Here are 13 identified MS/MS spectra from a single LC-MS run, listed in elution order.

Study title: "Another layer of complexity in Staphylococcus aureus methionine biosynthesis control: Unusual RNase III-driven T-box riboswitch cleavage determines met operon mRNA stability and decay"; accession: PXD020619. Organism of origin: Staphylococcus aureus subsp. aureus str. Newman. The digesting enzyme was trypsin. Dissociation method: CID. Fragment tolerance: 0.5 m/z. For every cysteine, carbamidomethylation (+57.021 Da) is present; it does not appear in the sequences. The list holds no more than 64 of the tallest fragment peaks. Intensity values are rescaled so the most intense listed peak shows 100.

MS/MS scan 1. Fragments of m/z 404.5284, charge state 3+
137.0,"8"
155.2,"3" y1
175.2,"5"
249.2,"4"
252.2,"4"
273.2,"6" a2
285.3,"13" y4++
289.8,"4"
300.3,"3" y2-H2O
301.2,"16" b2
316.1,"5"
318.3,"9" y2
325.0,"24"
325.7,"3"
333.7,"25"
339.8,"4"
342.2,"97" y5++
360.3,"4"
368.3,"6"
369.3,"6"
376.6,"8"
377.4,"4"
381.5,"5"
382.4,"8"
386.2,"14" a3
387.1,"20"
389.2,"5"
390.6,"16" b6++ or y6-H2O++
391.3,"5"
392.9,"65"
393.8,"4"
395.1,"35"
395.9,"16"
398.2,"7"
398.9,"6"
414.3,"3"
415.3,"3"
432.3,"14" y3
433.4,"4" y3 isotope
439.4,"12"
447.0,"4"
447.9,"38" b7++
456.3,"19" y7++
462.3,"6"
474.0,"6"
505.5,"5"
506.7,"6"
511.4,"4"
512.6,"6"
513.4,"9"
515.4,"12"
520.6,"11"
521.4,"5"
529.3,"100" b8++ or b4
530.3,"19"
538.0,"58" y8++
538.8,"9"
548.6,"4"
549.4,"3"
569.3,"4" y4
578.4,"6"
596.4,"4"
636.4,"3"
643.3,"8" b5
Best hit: HYLDNHNYK(+8) (99%)
Molecular formula: C48[13C]6H74N14[15N]2O16

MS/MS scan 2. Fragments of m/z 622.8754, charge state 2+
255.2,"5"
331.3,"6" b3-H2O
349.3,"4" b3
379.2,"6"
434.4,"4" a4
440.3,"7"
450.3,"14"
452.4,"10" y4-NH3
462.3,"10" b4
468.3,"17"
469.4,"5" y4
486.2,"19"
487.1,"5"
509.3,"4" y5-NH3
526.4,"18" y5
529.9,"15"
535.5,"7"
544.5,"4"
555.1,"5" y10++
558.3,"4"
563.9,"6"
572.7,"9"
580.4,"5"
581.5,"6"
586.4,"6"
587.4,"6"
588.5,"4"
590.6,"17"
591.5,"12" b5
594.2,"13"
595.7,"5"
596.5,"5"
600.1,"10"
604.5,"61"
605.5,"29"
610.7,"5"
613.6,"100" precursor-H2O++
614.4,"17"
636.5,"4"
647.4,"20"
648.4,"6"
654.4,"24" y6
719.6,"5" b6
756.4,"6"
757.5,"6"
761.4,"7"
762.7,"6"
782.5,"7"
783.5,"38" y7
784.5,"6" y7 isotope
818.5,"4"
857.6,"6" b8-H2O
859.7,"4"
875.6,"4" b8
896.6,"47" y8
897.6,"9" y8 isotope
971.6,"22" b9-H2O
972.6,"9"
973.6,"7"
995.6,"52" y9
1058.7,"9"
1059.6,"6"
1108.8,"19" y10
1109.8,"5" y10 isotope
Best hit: K(+8)LVIEQGVNAR(+10) (99%)
Molecular formula: C41[13C]12H95N11[15N]6O16

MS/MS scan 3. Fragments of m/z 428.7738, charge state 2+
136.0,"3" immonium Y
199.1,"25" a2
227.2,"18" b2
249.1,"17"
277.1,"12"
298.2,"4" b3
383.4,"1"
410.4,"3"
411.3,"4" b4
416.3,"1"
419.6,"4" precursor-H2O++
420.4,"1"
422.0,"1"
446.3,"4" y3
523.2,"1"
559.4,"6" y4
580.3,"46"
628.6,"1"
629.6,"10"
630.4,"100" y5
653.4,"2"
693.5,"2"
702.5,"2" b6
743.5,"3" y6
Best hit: LIALYQK(+8) (99%)
Molecular formula: C35[13C]6H69N7[15N]2O10

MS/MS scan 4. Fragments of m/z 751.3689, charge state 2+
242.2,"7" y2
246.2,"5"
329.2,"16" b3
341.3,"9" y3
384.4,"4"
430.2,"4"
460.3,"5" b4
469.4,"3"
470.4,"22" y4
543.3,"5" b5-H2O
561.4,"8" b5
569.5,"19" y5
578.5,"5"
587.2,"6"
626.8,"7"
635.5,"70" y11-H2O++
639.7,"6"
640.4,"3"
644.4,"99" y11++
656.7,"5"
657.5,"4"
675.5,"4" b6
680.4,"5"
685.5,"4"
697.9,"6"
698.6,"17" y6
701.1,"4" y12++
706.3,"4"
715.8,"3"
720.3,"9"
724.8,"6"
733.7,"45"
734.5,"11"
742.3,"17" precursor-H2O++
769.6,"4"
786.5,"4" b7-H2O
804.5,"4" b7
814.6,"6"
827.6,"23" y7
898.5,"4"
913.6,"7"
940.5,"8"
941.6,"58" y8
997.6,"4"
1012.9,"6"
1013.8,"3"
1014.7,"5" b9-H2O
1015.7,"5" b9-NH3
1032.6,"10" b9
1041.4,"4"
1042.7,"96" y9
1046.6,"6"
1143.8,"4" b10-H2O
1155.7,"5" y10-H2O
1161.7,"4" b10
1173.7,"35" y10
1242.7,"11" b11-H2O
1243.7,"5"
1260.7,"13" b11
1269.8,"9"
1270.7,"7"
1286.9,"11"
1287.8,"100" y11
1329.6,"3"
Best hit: TINMTNEEVEVSK(+8) (99%)
Molecular formula: C55[13C]6H104N14[15N]2O25S

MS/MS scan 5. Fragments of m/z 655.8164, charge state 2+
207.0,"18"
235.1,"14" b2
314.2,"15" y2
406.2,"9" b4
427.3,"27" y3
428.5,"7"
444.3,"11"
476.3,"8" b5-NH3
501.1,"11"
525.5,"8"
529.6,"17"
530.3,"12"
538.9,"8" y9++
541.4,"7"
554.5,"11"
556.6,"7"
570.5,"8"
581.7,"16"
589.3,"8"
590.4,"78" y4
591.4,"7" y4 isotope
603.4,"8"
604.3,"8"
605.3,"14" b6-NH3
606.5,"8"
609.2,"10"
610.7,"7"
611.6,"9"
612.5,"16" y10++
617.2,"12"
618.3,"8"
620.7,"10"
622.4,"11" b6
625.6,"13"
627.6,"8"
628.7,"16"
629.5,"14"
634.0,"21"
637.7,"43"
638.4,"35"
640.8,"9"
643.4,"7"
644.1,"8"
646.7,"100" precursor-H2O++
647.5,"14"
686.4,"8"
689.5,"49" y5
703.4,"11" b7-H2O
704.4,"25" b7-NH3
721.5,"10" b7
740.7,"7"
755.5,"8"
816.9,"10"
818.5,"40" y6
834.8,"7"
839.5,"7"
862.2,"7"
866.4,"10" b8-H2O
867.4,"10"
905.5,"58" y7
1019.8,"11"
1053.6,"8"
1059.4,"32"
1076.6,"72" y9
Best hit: SFGNSEVYIER(+10) (99%)
Molecular formula: C51[13C]6H85N11[15N]4O20

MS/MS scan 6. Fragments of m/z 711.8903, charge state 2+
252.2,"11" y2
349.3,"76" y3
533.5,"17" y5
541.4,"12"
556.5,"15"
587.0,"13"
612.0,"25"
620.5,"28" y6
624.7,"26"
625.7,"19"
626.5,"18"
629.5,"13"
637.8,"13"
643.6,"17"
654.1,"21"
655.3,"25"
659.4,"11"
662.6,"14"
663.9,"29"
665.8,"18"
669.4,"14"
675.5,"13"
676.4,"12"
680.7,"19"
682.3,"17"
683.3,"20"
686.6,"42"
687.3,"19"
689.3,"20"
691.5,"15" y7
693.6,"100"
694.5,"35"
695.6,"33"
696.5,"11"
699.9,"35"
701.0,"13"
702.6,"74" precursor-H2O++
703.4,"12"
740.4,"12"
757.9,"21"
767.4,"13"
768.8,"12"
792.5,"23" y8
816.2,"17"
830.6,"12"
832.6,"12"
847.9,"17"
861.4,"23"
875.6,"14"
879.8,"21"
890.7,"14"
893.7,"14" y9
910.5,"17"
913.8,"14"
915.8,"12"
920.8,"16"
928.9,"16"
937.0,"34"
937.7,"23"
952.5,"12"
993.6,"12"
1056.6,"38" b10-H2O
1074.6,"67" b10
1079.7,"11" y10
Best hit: TLEWTTASAIPPK(+8) (99%)
Molecular formula: C59[13C]6H103N13[15N]2O20

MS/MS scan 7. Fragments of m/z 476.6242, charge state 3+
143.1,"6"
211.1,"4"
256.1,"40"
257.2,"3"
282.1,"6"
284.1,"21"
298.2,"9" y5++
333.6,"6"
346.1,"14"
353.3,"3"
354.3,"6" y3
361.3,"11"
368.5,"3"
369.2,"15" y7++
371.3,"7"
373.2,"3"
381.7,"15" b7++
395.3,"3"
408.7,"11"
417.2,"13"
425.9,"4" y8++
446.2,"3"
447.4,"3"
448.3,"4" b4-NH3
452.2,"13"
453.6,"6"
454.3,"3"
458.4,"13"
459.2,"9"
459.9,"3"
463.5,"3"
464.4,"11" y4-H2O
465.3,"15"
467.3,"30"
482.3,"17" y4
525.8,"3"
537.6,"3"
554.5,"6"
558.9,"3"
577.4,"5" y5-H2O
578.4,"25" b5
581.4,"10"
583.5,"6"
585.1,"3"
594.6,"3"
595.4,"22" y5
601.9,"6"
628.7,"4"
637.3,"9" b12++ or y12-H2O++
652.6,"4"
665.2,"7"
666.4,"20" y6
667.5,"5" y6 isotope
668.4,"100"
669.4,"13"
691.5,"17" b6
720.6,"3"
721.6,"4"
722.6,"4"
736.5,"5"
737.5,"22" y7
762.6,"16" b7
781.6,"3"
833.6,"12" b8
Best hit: K(+8)VDNLLAAIQQAK(+8) (99%)
Molecular formula: C50[13C]12H110N14[15N]4O19

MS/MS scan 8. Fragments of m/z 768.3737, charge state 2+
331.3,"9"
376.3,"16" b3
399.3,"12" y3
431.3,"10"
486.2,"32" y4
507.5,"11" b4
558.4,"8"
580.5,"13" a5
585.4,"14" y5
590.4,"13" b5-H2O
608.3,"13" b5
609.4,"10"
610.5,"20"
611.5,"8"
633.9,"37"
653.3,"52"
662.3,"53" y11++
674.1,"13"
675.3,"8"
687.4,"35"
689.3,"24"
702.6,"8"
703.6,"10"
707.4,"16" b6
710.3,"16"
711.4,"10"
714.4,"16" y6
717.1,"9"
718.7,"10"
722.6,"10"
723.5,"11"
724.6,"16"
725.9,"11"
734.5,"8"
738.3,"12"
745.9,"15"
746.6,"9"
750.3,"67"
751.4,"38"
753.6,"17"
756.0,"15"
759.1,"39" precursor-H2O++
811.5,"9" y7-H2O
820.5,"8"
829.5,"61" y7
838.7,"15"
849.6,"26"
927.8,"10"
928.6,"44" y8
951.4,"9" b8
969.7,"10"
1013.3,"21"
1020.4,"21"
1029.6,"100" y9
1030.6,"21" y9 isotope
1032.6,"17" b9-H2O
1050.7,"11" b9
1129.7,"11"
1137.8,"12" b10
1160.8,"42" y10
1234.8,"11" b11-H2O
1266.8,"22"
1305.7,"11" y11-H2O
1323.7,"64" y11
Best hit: VLYMTVDEVSDEK(+8) (99%)
Molecular formula: C60[13C]6H106N12[15N]2O25S

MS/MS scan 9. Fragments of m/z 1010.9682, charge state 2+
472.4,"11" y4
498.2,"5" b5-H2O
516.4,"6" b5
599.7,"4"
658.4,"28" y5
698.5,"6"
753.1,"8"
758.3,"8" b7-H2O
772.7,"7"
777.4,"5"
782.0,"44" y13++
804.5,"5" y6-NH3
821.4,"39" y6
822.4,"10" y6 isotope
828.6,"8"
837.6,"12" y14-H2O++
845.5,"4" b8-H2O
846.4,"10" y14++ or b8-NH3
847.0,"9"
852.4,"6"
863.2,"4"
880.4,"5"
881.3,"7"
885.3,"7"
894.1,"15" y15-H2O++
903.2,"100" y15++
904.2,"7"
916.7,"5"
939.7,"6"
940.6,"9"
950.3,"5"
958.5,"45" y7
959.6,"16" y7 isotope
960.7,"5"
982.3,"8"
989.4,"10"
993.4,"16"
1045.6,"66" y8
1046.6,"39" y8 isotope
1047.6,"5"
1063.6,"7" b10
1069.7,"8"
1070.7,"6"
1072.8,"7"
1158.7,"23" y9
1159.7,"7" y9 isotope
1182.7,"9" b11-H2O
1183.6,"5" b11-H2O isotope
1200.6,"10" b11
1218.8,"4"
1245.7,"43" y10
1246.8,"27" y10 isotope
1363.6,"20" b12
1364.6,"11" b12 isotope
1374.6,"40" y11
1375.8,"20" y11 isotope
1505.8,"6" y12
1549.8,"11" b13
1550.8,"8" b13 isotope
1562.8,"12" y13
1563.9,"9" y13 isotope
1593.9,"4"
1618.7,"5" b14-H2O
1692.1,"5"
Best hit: TDIEGMESLSHYWSTVR(+10) (99%)
Molecular formula: C81[13C]6H131N19[15N]4O30S

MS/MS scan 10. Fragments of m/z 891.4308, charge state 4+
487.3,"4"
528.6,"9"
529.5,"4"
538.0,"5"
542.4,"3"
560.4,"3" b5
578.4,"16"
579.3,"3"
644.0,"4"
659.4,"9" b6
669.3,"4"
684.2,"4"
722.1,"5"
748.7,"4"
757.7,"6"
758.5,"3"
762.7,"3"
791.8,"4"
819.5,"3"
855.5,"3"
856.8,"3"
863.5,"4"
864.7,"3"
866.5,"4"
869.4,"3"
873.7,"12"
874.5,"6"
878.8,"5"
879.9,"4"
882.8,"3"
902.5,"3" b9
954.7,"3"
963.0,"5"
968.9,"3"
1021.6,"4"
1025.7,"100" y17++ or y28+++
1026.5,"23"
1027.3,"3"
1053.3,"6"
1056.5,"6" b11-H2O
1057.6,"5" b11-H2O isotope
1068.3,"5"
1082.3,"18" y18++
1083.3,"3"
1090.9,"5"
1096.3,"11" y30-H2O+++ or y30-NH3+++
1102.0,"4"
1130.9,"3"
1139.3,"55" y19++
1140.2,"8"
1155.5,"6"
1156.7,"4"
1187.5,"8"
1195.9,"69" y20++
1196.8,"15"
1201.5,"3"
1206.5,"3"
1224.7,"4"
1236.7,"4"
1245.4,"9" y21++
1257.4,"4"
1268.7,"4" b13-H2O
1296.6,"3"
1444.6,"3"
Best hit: CVQTAVDAGATVINIPDTVGYSYHDEYAHIFK(+8) (90%)
Molecular formula: C153[13C]6H236N38[15N]2O51S

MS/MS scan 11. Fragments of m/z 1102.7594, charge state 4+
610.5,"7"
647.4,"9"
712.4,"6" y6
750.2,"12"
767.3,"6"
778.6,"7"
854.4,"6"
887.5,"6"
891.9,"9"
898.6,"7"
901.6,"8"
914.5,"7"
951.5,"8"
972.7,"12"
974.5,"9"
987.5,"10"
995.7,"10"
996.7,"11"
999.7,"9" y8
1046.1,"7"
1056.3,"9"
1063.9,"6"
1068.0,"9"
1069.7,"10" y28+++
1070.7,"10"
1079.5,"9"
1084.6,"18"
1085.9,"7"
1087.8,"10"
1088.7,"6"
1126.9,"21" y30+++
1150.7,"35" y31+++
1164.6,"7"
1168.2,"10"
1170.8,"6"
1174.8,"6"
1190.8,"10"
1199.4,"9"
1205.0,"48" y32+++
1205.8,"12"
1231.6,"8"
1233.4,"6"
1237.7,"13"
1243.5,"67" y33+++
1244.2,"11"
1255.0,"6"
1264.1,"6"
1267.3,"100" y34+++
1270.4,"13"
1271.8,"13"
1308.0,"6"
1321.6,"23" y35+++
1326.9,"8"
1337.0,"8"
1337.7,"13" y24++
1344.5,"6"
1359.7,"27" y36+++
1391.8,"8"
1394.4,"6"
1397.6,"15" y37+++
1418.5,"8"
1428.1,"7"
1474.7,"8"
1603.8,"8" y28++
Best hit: SMNNYADYAATQLQYYGLK(+8)PDSAEYDGNGTVWTHYAVSK(+8) (90%)
Molecular formula: C184[13C]12H279N45[15N]4O65S

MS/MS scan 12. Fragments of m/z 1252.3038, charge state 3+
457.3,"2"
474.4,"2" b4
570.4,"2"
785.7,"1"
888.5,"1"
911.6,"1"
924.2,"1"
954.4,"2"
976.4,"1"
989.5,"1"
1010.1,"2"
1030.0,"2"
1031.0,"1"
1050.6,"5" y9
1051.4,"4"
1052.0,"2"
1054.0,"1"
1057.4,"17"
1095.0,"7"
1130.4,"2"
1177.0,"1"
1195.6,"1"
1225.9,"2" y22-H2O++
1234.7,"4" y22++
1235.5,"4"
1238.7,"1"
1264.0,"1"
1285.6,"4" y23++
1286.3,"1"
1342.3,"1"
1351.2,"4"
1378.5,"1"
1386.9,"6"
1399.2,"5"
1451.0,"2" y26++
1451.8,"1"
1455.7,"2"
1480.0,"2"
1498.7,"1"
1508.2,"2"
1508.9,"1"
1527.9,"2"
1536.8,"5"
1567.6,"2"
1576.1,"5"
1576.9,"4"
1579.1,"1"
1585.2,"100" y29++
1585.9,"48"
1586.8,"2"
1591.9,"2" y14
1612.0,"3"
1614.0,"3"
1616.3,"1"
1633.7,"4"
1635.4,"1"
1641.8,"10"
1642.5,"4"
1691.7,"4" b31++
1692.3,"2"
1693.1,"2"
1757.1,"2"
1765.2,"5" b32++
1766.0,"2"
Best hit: QVFVIPGNEAMTPIAEVHTEISEPDHQAILDFAK(+8) (90%)
Molecular formula: C162[13C]6H260N40[15N]2O53S

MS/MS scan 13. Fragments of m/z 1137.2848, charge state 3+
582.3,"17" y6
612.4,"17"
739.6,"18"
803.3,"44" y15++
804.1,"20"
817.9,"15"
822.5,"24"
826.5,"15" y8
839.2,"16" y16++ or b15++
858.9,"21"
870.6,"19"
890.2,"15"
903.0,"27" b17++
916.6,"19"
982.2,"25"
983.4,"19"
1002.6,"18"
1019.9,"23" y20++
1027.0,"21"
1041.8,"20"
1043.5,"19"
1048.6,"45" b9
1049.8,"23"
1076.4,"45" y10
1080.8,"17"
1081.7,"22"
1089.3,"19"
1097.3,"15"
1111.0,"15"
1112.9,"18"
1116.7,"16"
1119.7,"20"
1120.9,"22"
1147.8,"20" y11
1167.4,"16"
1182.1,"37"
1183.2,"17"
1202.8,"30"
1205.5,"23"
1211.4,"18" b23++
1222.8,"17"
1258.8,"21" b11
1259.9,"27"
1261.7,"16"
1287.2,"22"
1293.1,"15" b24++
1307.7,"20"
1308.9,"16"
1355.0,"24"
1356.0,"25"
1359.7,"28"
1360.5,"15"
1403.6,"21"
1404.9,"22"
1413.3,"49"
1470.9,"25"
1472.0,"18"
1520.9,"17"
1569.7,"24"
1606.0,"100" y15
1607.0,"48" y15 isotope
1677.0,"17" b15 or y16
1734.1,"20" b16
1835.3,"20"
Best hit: LLTEEK(+8)LNVPLIGFTGAPFTLASYMIEGGPSK(+8) (90%)
Molecular formula: C145[13C]12H249N31[15N]4O46S